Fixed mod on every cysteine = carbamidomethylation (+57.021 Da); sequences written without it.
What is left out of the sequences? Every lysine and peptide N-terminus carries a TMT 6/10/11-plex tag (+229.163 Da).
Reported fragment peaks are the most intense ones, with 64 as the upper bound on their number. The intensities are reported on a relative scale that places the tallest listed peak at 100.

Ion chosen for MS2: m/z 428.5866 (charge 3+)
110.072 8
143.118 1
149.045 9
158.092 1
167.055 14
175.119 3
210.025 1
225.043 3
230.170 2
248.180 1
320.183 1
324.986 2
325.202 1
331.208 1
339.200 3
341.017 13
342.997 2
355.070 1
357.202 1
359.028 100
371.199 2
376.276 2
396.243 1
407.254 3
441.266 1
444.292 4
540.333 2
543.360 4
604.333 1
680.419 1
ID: M[+15.9949]QVHVIGVR 90%
Precursor error: -0.2 ppm; Bonds covered: 5 of 8; Taxon: Oceanidesulfovibrio marinus
What each peak is:
110.072 8 immonium H
143.118 1 ?
149.045 9 ?
158.092 1 y1-17
167.055 14 ?
175.119 3 y1
210.025 1 ?
225.043 3 ?
230.170 2 cleaved tag
248.180 1 ?
320.183 1 ?
324.986 2 ?
325.202 1 ?
331.208 1 y3
339.200 3 ?
341.017 13 ?
342.997 2 ?
355.070 1 ?
357.202 1 ?
359.028 100 ?
371.199 2 b4(2+)
376.276 2 ?
396.243 1 ?
407.254 3 precursor-64(3+)
441.266 1 b2-64
444.292 4 y4
540.333 2 b3-64
543.360 4 y5
604.333 1 b3
680.419 1 y6

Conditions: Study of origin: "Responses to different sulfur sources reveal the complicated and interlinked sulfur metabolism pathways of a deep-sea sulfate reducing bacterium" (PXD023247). The sample under study is from Oceanidesulfovibrio marinus. Digestion enzyme: trypsin. Instrument: Q Exactive Plus; fragmentation: HCD.